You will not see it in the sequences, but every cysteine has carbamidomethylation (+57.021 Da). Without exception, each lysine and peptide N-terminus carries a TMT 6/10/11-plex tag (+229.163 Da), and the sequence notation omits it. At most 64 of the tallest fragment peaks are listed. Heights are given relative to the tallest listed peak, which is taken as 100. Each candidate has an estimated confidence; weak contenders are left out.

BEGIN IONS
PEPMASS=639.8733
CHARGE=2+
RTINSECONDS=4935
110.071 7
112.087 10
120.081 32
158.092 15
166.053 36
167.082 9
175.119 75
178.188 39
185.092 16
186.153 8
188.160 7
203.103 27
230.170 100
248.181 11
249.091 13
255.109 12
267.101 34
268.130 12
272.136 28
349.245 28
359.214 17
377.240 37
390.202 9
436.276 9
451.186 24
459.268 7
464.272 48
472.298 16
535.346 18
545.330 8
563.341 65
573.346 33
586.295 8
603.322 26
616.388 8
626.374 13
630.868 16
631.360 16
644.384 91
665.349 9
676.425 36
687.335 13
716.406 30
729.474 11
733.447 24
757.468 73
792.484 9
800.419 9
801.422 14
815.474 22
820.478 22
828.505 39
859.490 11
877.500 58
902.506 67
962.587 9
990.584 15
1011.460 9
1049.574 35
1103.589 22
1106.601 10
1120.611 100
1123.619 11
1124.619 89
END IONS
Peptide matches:
1. FSVLGSGLNR (confident)
PTMs: only the fixed ones
Calculated mass: 1277.7295 Da
Error: +2.0 ppm
Protein: Immunoglobulin lambda variable 9-49 (IGLV9-49, A0A0B4J1Y8)
Residues: 86-95
Species: Homo sapiens
Stretches of unproven order: none
Peak labels:
imm R-17	112.087
imm F	120.081
y1-17	158.092
y1	175.119
cleaved tag	230.170
y2-17	272.136
a1	349.245
b1	377.240
a2	436.276
y4	459.268
b2	464.272
a3	535.346
b3-18	545.330
b3	563.341
y6-17	586.295
y6	603.322
parent-18^2	630.868
parent-17^2	631.360
b4	676.425
y7	716.406
b5	733.447
a6	792.484
y8	815.474
b6	820.478
b7-18	859.490
b7	877.500
y9	902.506
a8	962.587
b8	990.584

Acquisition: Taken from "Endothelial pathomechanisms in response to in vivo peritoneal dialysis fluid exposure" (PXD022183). Organism of origin: Homo sapiens. The proteins underwent trypsin digestion. Mass spectrometer Q Exactive, fragmentation HCD.